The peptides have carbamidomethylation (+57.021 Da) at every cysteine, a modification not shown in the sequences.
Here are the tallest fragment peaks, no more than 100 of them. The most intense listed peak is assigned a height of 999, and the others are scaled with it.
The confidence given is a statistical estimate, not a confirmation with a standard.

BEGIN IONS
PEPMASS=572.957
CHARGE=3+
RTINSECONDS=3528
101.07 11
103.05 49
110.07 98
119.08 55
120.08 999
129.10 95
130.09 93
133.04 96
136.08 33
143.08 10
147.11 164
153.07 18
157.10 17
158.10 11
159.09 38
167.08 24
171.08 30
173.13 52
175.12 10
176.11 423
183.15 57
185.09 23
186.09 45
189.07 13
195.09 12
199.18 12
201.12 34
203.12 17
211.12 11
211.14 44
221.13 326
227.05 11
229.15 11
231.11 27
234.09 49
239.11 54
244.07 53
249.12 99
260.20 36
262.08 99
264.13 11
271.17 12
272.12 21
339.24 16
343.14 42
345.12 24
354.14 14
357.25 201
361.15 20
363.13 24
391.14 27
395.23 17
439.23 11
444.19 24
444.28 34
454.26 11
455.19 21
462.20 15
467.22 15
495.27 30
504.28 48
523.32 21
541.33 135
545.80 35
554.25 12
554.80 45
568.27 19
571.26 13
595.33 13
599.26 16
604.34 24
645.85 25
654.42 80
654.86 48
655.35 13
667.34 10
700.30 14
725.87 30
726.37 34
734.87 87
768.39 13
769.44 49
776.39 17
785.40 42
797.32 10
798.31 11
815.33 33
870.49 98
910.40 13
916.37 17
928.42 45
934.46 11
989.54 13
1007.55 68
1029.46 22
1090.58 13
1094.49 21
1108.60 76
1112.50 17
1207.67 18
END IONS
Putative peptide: FTCTVTHTDLPSPLK
Est. probability: 99%
PTMs: only the fixed ones | Explained intensity: 78% | Bond coverage: 14 of 14 | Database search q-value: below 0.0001
Fragment matches: 110.07 [imm H] | 120.08 [imm F] | 129.10 [y1-H2O] | 130.09 [y1-NH3] | 133.04 [imm C(cam)] | 147.11 [y1] | 157.10 [int. PS-CO] | 167.08 [int. PS-H2O] | 173.13 [int. TV-CO] | 183.15 [int. LP-CO] | 185.09 [int. PS] | 201.12 [int. TV] | 211.12 [int. TH-CO] | 211.14 [int. LP] | 221.13 [a2] | 231.11 [b2-H2O] | 234.09 [int. TC-CO] | 239.11 [int. TH] | 244.07 [int. TC-H2O] | 249.12 [b2] | 260.20 [y2] | 262.08 [int. TC] | 271.17 [y5++] | 339.24 [y3-H2O] | 343.14 [int. CTV-H2O] | 345.12 [int. TCT-H2O] | 354.14 [int. HTD] | 357.25 [y3] | 361.15 [int. CTV] | 363.13 [int. TCT] | 391.14 [b3-H2O] | 395.23 [int. LPSP] | 439.23 [int. TVTH] | 444.28 [y4] | 455.19 [int. THTD] | 462.20 [int. TCTV] | 467.22 [int. HTDL] | 495.27 [y9-H2O++] | 504.28 [y9++] | 523.32 [y5-H2O] | 541.33 [y5] | 545.80 [y10-H2O++] | 554.80 [y10++] | 595.33 [y11-H2O++] | 604.34 [y11++] | 645.85 [y12-H2O++] | 654.42 [y6] | 654.86 [y12++] | 725.87 [y13-H2O++] | 726.37 [y13-NH3++] | 734.87 [y13++] | 769.44 [y7] | 776.39 [y14-H2O++] | 785.40 [y14++] | 870.49 [y8] | 989.54 [y9-H2O] | 1007.55 [y9] | 1090.58 [y10-H2O] | 1108.60 [y10] | 1207.67 [y11]

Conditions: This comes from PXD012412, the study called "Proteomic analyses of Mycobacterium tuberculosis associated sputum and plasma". Organisms in this study: Mycobacterium tuberculosis and Homo sapiens. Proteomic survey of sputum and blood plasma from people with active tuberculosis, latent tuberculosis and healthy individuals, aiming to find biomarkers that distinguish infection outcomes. Experimental condition: extract: FASP tryptic digest. Proteolysis was carried out with trypsin. Peptides were fragmented with HCD and the spectra were recorded on Q Exactive.